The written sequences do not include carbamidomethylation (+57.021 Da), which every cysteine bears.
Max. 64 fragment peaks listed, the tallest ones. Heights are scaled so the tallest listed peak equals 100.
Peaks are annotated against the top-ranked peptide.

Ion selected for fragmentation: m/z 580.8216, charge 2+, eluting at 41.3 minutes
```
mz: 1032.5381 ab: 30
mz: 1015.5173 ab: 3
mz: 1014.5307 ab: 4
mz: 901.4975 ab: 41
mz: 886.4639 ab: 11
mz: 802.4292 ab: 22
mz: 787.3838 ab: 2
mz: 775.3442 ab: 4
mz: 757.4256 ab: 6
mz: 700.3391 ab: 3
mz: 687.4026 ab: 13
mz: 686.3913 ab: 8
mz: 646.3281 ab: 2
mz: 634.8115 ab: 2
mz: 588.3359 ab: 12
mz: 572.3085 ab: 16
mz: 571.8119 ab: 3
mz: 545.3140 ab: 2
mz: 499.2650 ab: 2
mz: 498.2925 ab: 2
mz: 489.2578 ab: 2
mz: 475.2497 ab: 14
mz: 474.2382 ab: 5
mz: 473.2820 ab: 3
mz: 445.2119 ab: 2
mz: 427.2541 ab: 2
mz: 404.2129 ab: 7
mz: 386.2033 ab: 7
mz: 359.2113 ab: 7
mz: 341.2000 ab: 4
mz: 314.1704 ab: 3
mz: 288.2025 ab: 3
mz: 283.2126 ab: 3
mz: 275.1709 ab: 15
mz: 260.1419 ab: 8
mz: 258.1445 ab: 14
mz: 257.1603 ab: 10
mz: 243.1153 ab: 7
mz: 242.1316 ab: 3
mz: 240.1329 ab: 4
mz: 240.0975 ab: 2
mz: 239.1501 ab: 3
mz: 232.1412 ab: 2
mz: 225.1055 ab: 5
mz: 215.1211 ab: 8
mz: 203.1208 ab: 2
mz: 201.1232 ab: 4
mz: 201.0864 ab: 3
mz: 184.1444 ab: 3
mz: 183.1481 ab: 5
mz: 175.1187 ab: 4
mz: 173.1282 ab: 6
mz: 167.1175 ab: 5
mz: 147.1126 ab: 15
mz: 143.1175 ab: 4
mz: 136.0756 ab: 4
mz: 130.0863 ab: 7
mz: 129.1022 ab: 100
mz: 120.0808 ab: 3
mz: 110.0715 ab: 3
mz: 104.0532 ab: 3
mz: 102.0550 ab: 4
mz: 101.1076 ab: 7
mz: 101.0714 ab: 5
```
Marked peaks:
  147.11 y1
  275.17 y2
  404.21 y3
  475.25 y4
  588.34 y5
  687.40 y6
  802.43 y7
  901.50 y8
  1032.54 y9
  260.14 b2
  359.21 b3
  474.24 b4
  686.39 b6
  757.43 b7
  886.46 b8
  1014.53 b9
  129.10 y1-H2O
  130.09 y1-NH3
  257.16 y2-H2O
  258.14 y2-NH3
  386.20 y3-H2O
  1015.52 y9-NH3
  242.13 b2-H2O
  243.12 b2-NH3
  341.20 b3-H2O
  101.11 a1
  571.81 precursor-H2O++
  572.31 precursor-NH3++
  201.09 int(AE)
  314.17 int(VDV)
  427.25 int(VDVL)
  445.21 int(MVDV)
  101.07 imm Q
  102.06 imm E
  104.05 imm M
Peptide call: KMVDVLAEQK
Estimated probability: 99%
Monoisotopic mass: 1159.6271 Da; Backbone bonds with an ion: 9 of 9; Stretches of unproven order: none

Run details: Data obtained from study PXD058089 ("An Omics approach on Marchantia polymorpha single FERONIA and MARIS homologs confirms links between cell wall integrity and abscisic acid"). Organism(s): Marchantia polymorpha. Experimental condition: run type: fraction series; material: thallus with rhizoids; pooled conditions: Tak-1, Tak-2, Mpfer-1, Mpmri-1; extract: strong cation exchange fractionation; fraction: SCX fraction 7. enzyme=trypsin. MS/MS on Q Exactive Plus, fragmentation by HCD.